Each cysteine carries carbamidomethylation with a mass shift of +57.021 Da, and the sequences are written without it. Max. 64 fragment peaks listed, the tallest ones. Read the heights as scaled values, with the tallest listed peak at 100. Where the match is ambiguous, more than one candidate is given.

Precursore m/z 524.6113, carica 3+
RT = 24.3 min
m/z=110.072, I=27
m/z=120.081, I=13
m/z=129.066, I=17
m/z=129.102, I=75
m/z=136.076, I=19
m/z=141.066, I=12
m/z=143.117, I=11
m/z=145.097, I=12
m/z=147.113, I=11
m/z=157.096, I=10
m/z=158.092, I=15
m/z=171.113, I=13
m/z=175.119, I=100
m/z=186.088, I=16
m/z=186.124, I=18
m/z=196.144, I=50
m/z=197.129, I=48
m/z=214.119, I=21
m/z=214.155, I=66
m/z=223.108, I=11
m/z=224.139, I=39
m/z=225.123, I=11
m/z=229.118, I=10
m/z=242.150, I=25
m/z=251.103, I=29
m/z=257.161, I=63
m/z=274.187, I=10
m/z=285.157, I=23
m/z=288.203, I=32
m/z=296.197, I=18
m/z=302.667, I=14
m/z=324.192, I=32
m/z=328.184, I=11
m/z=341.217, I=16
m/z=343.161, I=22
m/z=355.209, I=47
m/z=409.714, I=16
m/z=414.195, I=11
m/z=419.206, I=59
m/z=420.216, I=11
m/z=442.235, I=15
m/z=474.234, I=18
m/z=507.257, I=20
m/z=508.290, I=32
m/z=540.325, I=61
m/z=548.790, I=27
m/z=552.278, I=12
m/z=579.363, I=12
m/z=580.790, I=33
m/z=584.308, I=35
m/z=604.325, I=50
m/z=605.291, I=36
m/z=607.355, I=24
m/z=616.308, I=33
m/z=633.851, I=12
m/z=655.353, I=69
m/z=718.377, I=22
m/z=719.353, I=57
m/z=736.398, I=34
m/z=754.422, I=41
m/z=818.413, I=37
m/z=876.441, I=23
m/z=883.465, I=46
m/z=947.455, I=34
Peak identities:
y1 +R: 175.119
y3 +PM[Oxidation]: 419.206
y5 +GK: 604.325
y5++: 302.667
y6 +D: 719.353
y7 +V: 818.413
y7++: 409.714
y8 +E: 947.455
y8++: 474.234
y10++ +GV: 552.278
y11++ +G: 580.790
y12++ +A: 616.308
b2 +QL: 242.150
b3 +V: 341.217
b8: 754.422
y1-NH3: 158.092
y3-CH4SO: 355.209
y5-CH4SO: 540.325
y6-CH4SO: 655.353
y8-CH4SO: 883.465
y8-CH4SO++: 442.235
y11-CH4SO++: 548.790
y12-CH4SO++: 584.308
b2-H2O: 224.139
b2-NH3: 225.123
b3-NH3: 324.192
b6-H2O: 508.290
b7-H2O: 607.355
b8-H2O: 736.398
a2: 214.155
internal AG: 129.066
internal GV-CO: 129.102
internal VA-CO: 143.117
internal GV: 157.096
internal VA: 171.113
internal AGG: 186.088
internal GK: 186.124
internal GGV: 214.119
internal VE: 229.118
internal VAGG: 285.157
internal GGVE: 343.161
Candidate sequences:
1. QLVAGGVEVDGKPM[Oxidation]R	99%
PTMs: oxidation on M14
Error: -1.1 ppm
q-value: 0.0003
Protein: Strictosidine synthase conserved region domain-containing protein (M513_07435, A0A085NCC8)
Position in protein: 185-199
Organism: Trichuris suis
Measured neutral mass: 1570.812 Da

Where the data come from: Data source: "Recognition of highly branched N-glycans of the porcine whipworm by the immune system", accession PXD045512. The sample analysed here came from Trichuris suis. Digest: trypsin. Recorded on Q Exactive.